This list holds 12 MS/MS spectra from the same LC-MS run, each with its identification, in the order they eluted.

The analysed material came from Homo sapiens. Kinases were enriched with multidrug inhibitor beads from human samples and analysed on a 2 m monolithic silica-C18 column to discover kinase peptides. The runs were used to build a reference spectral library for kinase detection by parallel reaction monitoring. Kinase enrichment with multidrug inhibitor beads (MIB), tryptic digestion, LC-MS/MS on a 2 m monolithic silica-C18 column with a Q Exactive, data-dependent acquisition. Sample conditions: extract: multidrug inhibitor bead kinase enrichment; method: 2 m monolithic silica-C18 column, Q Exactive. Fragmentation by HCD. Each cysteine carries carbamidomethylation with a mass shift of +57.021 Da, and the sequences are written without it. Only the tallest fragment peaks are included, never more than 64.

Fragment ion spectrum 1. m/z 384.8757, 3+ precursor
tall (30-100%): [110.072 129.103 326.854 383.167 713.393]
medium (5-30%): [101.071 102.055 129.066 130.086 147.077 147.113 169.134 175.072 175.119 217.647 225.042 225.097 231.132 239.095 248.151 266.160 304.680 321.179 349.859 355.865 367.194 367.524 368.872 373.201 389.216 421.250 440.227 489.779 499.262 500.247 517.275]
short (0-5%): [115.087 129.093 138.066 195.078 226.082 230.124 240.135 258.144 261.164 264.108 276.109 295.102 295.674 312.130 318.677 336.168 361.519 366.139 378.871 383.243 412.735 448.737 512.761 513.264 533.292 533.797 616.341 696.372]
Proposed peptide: SSHKPVQNQK 99%
Monoisotopic mass: 1151.6047 Da | Mass error: +0.5 ppm | Source protein: Aurora kinase A (AURKA, O14965) | Protein positions: 66-75 | Stretches of unproven order: N8-Q9
Annotation: {"129.103": "y1-18", "713.393": "y6", "326.854": "y8^3", "110.072": "imm(H)", "355.865": "y9^3", "147.077": "a2", "175.072": "b2", "421.250": "y7^2", "489.779": "y8^2", "500.247": "y4-17", "147.113": "y1", "389.216": "y3", "130.086": "y1-17", "440.227": "b4", "499.262": "y4-18", "101.071": "imm(Q)", "517.275": "y4", "616.341": "y5", "533.797": "y9^2 isotope", "378.871": "prec-18^3", "312.130": "b3", "533.292": "y9^2", "696.372": "y6-17", "258.144": "y2-17", "412.735": "y7-17^2", "318.677": "b6^2"}

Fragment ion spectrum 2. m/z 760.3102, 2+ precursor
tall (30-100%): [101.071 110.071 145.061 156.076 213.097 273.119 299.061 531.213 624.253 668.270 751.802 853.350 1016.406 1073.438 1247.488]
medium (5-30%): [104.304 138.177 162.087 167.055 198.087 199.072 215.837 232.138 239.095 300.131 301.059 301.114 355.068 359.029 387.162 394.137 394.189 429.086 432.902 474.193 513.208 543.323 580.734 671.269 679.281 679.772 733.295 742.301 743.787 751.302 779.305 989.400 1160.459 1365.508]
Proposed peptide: SGQSSGYGQHGSSSGH 99%
Monoisotopic mass: 1518.6084 Da | Mass error: -1.7 ppm | Source protein: Hornerin (HRNR, Q86YZ3) | Stretches of unproven order: S1-G2, G8-Q9
Annotation: {"156.076": "y1", "531.213": "y6", "853.350": "y9", "1073.438": "y11", "624.253": "y13^2", "101.071": "imm(Q)", "668.270": "y7", "751.802": "prec-17^2", "213.097": "y2", "110.071": "imm(H)", "273.119": "b3", "1016.406": "y10", "145.061": "b2", "1247.488": "y13", "1160.459": "y12", "751.302": "prec-18^2", "679.772": "y14-17^2", "580.734": "y12^2", "300.131": "y3", "989.400": "b10", "679.281": "y14-18^2", "513.208": "y6-18", "779.305": "y8-17", "474.193": "y5", "387.162": "y4"}

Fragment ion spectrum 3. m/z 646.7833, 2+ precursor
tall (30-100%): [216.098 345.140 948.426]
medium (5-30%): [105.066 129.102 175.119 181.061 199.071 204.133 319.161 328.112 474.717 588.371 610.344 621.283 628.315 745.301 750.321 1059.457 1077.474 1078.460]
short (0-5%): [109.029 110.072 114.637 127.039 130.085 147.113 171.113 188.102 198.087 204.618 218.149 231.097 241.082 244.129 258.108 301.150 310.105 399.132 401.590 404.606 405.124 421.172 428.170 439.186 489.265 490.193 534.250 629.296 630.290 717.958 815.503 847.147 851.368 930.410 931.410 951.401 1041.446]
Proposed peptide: SQEPTESSQN(+0.98)GK 98%
Monoisotopic mass: 1291.5528 Da | Mass error: -0.6 ppm | Source protein: ADP-sugar pyrophosphatase (NUDT5, Q9UKK9) | Protein positions: 3-14 | Stretches of unproven order: S1-Q2, S8-Q9
Annotation: {"216.098": "b2", "948.426": "y9", "345.140": "b3", "621.283": "y6", "199.071": "b2-17", "328.112": "b3-17", "1077.474": "y10", "474.717": "y9^2", "319.161": "y3", "204.133": "y2", "129.102": "y1-18", "1059.457": "y10-18", "750.321": "y7", "931.410": "y9-18 isotope", "851.368": "y8", "231.097": "internal TE", "930.410": "y9-18", "534.250": "y5", "188.102": "a2", "147.113": "y1", "198.087": "b2-18", "258.108": "internal QE", "301.150": "y3-18", "130.085": "y1-17"}

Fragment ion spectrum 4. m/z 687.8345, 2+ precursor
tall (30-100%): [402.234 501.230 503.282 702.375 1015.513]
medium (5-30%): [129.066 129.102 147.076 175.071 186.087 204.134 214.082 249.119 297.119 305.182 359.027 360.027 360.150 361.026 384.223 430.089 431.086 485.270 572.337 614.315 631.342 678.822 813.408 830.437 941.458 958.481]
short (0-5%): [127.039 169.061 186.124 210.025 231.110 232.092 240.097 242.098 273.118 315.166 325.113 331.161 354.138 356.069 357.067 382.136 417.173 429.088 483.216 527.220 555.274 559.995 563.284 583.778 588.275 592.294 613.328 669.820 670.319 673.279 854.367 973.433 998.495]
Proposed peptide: SSGQGQQAQTPTGK 99%
Monoisotopic mass: 1373.6535 Da | Mass error: +0.7 ppm | Source protein: Casein kinase I isoform alpha (CSNK1A1, P48729) | Protein positions: 312-325 | Stretches of unproven order: G13-K14
Annotation: {"402.234": "y4", "1015.513": "y10", "702.375": "y7", "503.282": "y5", "175.071": "b2", "204.134": "y2", "830.437": "y8", "186.087": "internal GQ", "631.342": "y6", "813.408": "y8-17", "384.223": "y4-18", "360.150": "b4", "147.076": "a2", "614.315": "y6-17", "678.822": "prec-18^2", "485.270": "y5-18", "305.182": "y3", "129.102": "y1-18", "214.082": "b3-18", "941.458": "y9-17", "563.284": "y11-18^2", "417.173": "b5", "273.118": "internal SGQ", "527.220": "b6-18", "613.328": "y6-18", "592.294": "y12-17^2", "973.433": "b10", "998.495": "y10-17", "232.092": "b3", "186.124": "y2-18", "854.367": "b9-18"}

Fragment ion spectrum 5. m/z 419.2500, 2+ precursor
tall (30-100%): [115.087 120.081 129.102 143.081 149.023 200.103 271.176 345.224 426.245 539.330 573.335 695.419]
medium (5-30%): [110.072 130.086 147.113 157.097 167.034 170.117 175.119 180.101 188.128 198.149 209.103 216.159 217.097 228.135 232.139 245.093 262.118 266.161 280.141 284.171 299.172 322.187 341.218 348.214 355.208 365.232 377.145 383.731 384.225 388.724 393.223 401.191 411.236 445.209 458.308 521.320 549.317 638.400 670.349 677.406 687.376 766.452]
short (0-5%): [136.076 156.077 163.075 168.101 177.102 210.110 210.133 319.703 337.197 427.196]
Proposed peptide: AAGVLAAHK 99%
Monoisotopic mass: 836.4868 Da | Mass error: -1.7 ppm | Source protein: Pyrroline-5-carboxylate reductase 1, mitochondrial (PYCR1, P32322) | Protein positions: 21-29 | Stretches of unproven order: none
Annotation: {"539.330": "y5", "695.419": "y7", "115.087": "a2", "143.081": "b2", "129.102": "y1-18", "271.176": "a4", "200.103": "b3", "426.245": "y4", "348.214": "y7^2", "284.171": "y2", "383.731": "y8^2", "110.072": "imm(H)", "355.208": "y3", "299.172": "b4", "266.161": "y2-18", "147.113": "y1", "393.223": "internal LAAH", "638.400": "y6", "228.135": "internal AGV", "209.103": "internal AH", "766.452": "y8", "130.086": "y1-17", "280.141": "internal AAH", "157.097": "internal GV", "341.218": "internal AGVL", "319.703": "y6^2", "337.197": "y3-18"}

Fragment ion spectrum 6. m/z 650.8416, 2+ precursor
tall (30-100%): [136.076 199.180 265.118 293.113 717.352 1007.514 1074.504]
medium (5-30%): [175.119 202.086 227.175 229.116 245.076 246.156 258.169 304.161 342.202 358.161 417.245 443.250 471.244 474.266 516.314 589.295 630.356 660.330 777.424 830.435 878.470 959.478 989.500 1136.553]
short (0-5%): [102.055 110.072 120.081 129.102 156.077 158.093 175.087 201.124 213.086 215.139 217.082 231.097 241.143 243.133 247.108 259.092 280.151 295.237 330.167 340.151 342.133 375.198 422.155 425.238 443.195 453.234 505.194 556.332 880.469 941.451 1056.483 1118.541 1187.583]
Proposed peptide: ILDEIGADVQ(+0.98)AR 99%
Monoisotopic mass: 1299.6670 Da | Mass error: +1.2 ppm | Source protein: Pyrroline-5-carboxylate reductase 2 (PYCR2, Q96C36) | Protein positions: 78-89 | Stretches of unproven order: none
Annotation: {"717.352": "y7", "199.180": "a2", "1074.504": "y10", "830.435": "y8", "358.161": "internal LDE", "471.244": "b4", "227.175": "b2", "245.076": "internal DE", "474.266": "y4", "342.202": "b3", "175.119": "y1", "246.156": "y2", "959.478": "y9", "660.330": "y6", "589.295": "y5", "443.250": "a4", "229.116": "internal LD", "1187.583": "y11", "375.198": "y3", "102.055": "imm(E)", "453.234": "b4-18", "340.151": "internal LDE-18", "243.133": "internal EI", "215.139": "internal EI-28", "158.093": "y1-17", "201.124": "internal LD-28", "217.082": "internal DE-28"}

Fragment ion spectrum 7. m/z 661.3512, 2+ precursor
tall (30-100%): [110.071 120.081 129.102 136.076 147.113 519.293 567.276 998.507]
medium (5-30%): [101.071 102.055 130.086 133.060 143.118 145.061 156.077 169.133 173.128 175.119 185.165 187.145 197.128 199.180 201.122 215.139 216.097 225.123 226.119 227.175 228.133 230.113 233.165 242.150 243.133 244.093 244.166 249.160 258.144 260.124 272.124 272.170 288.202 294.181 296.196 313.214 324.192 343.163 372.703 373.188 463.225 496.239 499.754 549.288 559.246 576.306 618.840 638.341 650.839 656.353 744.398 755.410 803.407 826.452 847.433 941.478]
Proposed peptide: (-17.03)-QLVGDAVHPQFK 99%
Monoisotopic mass: 1320.6826 Da | Mass error: +3.9 ppm | Source protein: Isochorismatase domain-containing protein 2 (ISOC2, Q96AB3) | Protein positions: 167-178 | Stretches of unproven order: Q1-L2, P9-Q10
Annotation: {"519.293": "y4", "129.102": "y1-18", "110.071": "imm(H)", "120.081": "imm(F)", "998.507": "y9", "147.113": "y1", "567.276": "b6", "656.353": "y5", "496.239": "b5", "324.192": "b3", "272.124": "internal VGD", "130.086": "y1-17", "294.181": "y2", "826.452": "y7", "549.288": "y10^2", "803.407": "b8", "499.754": "y9^2", "197.128": "a2", "226.119": "internal PQ", "755.410": "y6", "101.071": "imm(Q)", "373.188": "internal PQF", "225.123": "b2", "941.478": "y8", "343.163": "internal VGDA", "296.196": "a3", "244.093": "internal GDA"}

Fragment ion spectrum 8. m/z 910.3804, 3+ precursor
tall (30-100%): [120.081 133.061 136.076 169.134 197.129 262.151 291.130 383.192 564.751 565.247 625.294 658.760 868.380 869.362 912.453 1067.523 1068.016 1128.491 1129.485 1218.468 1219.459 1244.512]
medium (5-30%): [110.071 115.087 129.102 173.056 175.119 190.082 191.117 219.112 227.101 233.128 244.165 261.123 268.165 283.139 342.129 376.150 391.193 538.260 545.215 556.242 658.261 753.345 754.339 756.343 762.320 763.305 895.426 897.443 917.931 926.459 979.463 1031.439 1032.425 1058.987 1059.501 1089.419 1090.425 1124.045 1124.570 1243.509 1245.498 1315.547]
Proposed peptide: FAQYHDPDDEPVADPYDQ(+0.98)SFESR 99%
Monoisotopic mass: 2728.1201 Da | Mass error: -0.3 ppm | Source protein: Mitogen-activated protein kinase 14 (MAPK14, Q16539) | Protein positions: 308-330 | Stretches of unproven order: F1-A2, Q3-D6, P7-D9, V12-A13
Annotation: {"1129.485": "y9", "565.247": "y9^2", "383.192": "internal PVAD", "120.081": "imm(F)", "658.760": "b11^2 isotope", "869.362": "y7", "1218.468": "b10", "1244.512": "y10", "625.294": "y5", "262.151": "y2", "136.076": "imm(Y)", "658.261": "b11^2", "756.343": "y13^2", "1315.547": "b11", "754.339": "y6", "1032.425": "y8", "376.150": "internal DPY", "175.119": "y1", "391.193": "y3", "268.165": "internal PVA", "110.071": "imm(H)", "762.320": "b6", "261.123": "y4-17^2", "538.260": "y4", "342.129": "internal DEP", "1089.419": "b9", "545.215": "b9^2", "219.112": "b2", "556.242": "y9-18^2", "191.117": "a2"}

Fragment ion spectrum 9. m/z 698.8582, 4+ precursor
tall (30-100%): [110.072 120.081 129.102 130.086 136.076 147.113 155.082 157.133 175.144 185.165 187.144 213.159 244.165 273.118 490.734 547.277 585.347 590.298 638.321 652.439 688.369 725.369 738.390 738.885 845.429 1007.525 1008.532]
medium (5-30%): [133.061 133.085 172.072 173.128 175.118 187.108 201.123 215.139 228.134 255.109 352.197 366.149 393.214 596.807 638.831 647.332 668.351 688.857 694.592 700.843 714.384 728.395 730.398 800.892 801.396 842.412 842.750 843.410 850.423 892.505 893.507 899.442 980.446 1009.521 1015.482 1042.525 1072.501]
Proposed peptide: PGLSNCTIHIVTVTINGDDAENARPK 99%
Monoisotopic mass: 2791.3923 Da | Mass error: +4.1 ppm | Source protein: ADP-sugar pyrophosphatase (NUDT5, Q9UKK9) | Protein positions: 134-159 | Stretches of unproven order: P1-G2, S4-T7, T14-N16, N22-R24
Annotation: {"110.072": "imm(H)", "129.102": "y1-18", "490.734": "b9^2", "185.165": "internal IV-28", "147.113": "y1", "547.277": "b10^2", "155.082": "b2", "738.885": "b14-17^2", "738.390": "b14-18^2", "638.321": "b12-18^2", "187.144": "internal TI-28", "213.159": "internal IV", "688.369": "y19^3", "130.086": "y1-17", "244.165": "y2", "585.347": "y5", "700.843": "y13^2", "843.410": "b8", "850.423": "y16^2", "352.197": "internal TIH", "172.072": "internal NG", "215.139": "internal TI", "801.396": "y15^2 isotope", "201.123": "internal LS", "714.384": "y6", "173.128": "internal LS-28", "596.807": "b11^2", "842.750": "y23^3 isotope", "1072.501": "y10", "647.332": "b12^2", "800.892": "y15^2", "980.446": "b9", "638.831": "b12-17^2", "842.412": "y23^3", "228.134": "internal IN", "694.592": "prec-17^4", "1015.482": "y9", "393.214": "y7^2"}

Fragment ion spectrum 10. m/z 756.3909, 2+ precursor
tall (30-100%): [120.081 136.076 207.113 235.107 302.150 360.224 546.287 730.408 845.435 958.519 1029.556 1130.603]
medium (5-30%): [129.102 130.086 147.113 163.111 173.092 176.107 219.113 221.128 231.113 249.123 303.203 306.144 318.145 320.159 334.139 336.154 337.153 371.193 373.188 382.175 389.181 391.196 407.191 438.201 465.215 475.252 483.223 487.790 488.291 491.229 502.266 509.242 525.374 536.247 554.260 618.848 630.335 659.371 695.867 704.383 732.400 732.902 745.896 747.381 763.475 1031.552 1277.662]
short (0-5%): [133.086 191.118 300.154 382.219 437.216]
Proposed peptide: YAFTALDALADGGVK 99%
Monoisotopic mass: 1510.7668 Da | Mass error: +0.3 ppm | Source protein: Pyrroline-5-carboxylate reductase 1, mitochondrial (PYCR1, P32322) | Protein positions: 180-194 | Stretches of unproven order: Y1-A2, G13-V14
Annotation: {"235.107": "b2", "845.435": "y9", "120.081": "imm(F)", "958.519": "y10", "207.113": "a2", "136.076": "imm(Y)", "1029.556": "y11", "360.224": "y4", "730.408": "y8", "1130.603": "y12", "546.287": "y6", "302.150": "internal AFT-18", "659.371": "y7", "475.252": "y5", "249.123": "internal FT", "231.113": "internal FT-18", "320.159": "internal AFT", "1277.662": "y13", "221.128": "internal FT-28", "536.247": "b5-18", "147.113": "y1", "465.215": "b4-18", "382.175": "b3", "391.196": "internal AFTA", "483.223": "b4", "554.260": "b5", "129.102": "y1-18", "219.113": "internal AF", "747.381": "prec-18^2", "630.335": "y13-18^2", "173.092": "internal TA", "371.193": "internal ALDA", "130.086": "y1-17", "303.203": "y3", "300.154": "internal ALD", "191.118": "internal AF-28"}

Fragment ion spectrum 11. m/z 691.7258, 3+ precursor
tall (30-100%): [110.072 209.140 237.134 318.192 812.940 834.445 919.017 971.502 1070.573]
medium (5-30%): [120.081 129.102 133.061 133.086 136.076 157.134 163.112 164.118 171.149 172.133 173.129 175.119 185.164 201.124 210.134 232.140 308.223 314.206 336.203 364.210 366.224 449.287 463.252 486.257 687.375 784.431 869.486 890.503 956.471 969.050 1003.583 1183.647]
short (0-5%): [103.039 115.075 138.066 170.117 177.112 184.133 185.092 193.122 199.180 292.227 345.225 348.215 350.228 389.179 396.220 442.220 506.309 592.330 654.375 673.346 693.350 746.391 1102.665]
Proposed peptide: HVVIGPSSLIVHFNEVIGR 99%
Monoisotopic mass: 2072.1531 Da | Mass error: +1.2 ppm | Source protein: Hepatocyte growth factor receptor (MET, P08581) | Protein positions: 1068-1086 | Stretches of unproven order: H1-V2, P6-L9, N14-V16
Annotation: {"237.134": "b2", "209.140": "a2", "110.072": "imm(H)", "812.940": "y15^2", "919.017": "y17^2", "971.502": "y8", "318.192": "b3-18", "834.445": "y7", "1070.573": "y9", "120.081": "imm(F)", "869.486": "y16^2", "336.203": "b3", "486.257": "y8^2", "173.129": "internal SL-28", "687.375": "y6", "201.124": "internal SL", "784.431": "y14^2", "1183.647": "y10", "175.119": "y1", "449.287": "b4", "232.140": "y2", "890.503": "b9", "314.206": "internal SLI", "1003.583": "b10", "506.309": "b5", "1102.665": "b11", "345.225": "y3", "185.092": "internal PS", "592.330": "y10^2"}

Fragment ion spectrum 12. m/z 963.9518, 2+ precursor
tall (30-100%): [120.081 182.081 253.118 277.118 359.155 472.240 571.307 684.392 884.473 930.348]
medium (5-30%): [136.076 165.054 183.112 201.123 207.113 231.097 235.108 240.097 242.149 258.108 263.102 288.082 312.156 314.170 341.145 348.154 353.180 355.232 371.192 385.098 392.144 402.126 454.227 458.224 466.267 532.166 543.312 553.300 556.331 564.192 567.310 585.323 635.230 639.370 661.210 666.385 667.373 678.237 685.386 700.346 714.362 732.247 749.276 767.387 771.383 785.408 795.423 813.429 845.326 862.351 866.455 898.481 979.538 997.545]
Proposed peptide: VTEQLIEAINN(+0.98)GDFEAY 90%; or VTEQLIEAIN(+0.98)NGDFEAY 10%
Localization is not certain.
Monoisotopic mass: 1925.8895 Da | Mass error: -0.2 ppm | Source protein: Calcium/calmodulin-dependent protein kinase type II subunit delta (CAMK2D, Q13557) | Protein positions: 353-369 | Stretches of unproven order: V1-T2, E3-Q4, N10-E15
Annotation, taking the likeliest candidate: {"182.081": "y1", "253.118": "y2", "120.081": "imm(F)", "571.307": "b5", "277.118": "internal FE", "884.473": "b8", "472.240": "internal TEQL", "684.392": "b6", "930.348": "y8", "359.155": "internal TEQ", "402.126": "internal NN(+0.98)GD", "458.224": "b4", "997.545": "b9", "136.076": "imm(Y)", "666.385": "b6-18", "258.108": "internal EQ", "553.300": "b5-18", "353.180": "internal EQL-18", "392.144": "internal DFE", "813.429": "b7", "866.455": "b8-18", "235.108": "y2-18", "263.102": "internal DF", "543.312": "a5", "201.123": "b2", "288.082": "internal N(+0.98)GD", "348.154": "internal FEA", "314.170": "internal IEA", "312.156": "b3-18", "979.538": "b9-18", "795.423": "b7-18", "355.232": "internal QLI", "242.149": "internal QL", "240.097": "internal EQ-18", "183.112": "b2-18", "371.192": "internal EQL", "341.145": "internal TEQ-18", "231.097": "internal TE"}